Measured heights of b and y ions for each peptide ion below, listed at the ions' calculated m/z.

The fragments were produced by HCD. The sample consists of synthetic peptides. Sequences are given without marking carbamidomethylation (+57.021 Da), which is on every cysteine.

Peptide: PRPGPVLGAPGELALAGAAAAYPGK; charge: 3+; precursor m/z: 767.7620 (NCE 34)
147.11 9 y1
204.13 11 y2
253.15 1 b5 2+
254.16 16 b2
301.19 100 y3
359.22 1 b7 2+
387.73 5 b8 2+
408.24 1 b4
423.25 6 b9 2+
464.25 24 y4
471.78 3 b10 2+
500.29 4 b11 2+
535.29 7 y5
564.81 39 b12 2+
604.36 6 b6
606.32 9 y6
621.35 39 b13 2+
656.87 38 b14 2+
677.36 11 y7
713.41 8 b15 2+
717.44 8 b7
748.40 6 y8
748.93 3 b16 2+
774.46 7 b8
777.44 3 b17 2+
805.42 33 y9
812.96 4 b18 2+
845.50 44 b9
848.48 2 b19 2+
849.46 3 y19 2+
876.46 26 y10
989.54 12 y11
999.57 3 b11
1060.58 8 y12
1128.62 20 b12
1173.66 2 y13
1241.70 4 b13
1312.74 10 b14
1425.82 1 b15

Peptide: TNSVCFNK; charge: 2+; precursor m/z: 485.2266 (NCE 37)
147.11 22 y1
216.10 54 b2
261.16 65 y2
284.63 1 y4 2+
303.13 14 b3
334.17 1 y5 2+
408.22 49 y3
568.25 100 y4
667.32 21 y5
754.36 45 y6
868.40 8 y7

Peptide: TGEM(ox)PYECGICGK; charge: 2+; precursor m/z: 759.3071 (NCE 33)
147.11 10 y1
159.08 14 b2
204.13 26 y2
288.12 58 b3
364.16 41 y3
435.15 30 b4
534.27 19 y5
542.23 25 y9 2+
615.75 6 y10 2+
694.30 21 y6
823.34 21 y7
986.41 15 y8
1083.46 100 y9

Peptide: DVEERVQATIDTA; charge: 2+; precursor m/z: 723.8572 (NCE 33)
191.10 100 y2
215.10 48 b2
306.13 19 y3
344.15 10 b3
419.21 4 y4
428.71 12 b7 2+
464.23 18 b8 2+
473.19 3 b4
514.75 13 b9 2+
520.26 4 y5
591.30 2 y6
629.29 26 b5
666.34 1 y12 2+
679.33 5 b12 2+
728.36 22 b6
856.42 60 b7
927.45 48 b8
974.53 3 y9
1028.50 66 b9
1103.57 3 y10
1141.58 42 b10
1232.61 5 y11
1256.61 49 b11

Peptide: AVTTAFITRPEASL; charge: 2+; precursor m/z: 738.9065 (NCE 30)
132.10 4 y1
171.11 34 b2
219.13 13 y2
272.16 17 b3
290.17 2 y3
373.21 5 b4
419.21 1 y4
443.75 1 y8 2+
444.25 13 b5
516.27 30 y5
591.31 7 b6
594.32 1 b11 2+
603.33 1 y11 2+
672.37 25 y6
673.36 5 b13 2+
704.40 2 b7
773.42 66 y7
805.45 1 b8
886.50 59 y8
961.55 22 b9
1033.57 100 y9
1104.60 40 y10
1187.64 5 b11
1205.65 21 y11
1258.68 3 b12
1306.70 19 y12
1345.71 1 b13

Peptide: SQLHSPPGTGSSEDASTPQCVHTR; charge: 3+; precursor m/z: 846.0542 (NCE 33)
175.12 7 y1
216.10 13 b2
276.17 8 y2
329.18 4 b3
400.70 2 y6 2+
413.23 15 y3
449.22 43 y7 2+
453.23 2 b9 2+
466.24 13 b4
481.74 3 b10 2+
499.75 9 y8 2+
512.29 7 y4
553.27 24 b5
633.29 2 b13 2+
636.29 2 y11 2+
650.33 4 b6
672.32 16 y5
690.80 10 b14 2+
700.81 3 y12 2+
726.32 3 b15 2+
747.38 2 b7
769.84 1 b16 2+
800.38 8 y6
804.40 3 b8
897.44 100 y7
905.45 5 b9
943.92 7 y18 2+
962.47 7 b10
992.44 31 y19 2+
998.48 18 y8
1035.96 2 y20 2+
1049.50 11 b11
1085.52 24 y9
1104.49 2 y21 2+
1136.53 2 b12
1156.55 11 y10
1265.58 3 b13
1271.58 9 y11
1380.60 4 b14
1400.62 4 y12
1451.64 3 b15
1538.67 2 b16

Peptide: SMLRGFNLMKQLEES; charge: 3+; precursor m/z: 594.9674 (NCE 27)
106.05 100 y1
219.08 13 b2
235.09 18 y2
403.70 10 b7 2+
460.24 24 b8 2+
488.26 9 b4
489.25 15 y8 2+
653.84 30 b11 2+
692.35 22 b6
710.38 41 b12 2+
733.37 41 y6
774.90 80 b13 2+
782.91 41 y13 2+
806.40 58 b7
839.43 46 b14 2+
848.43 9 y14 2+
864.41 26 y7
919.48 47 b8
1050.52 52 b9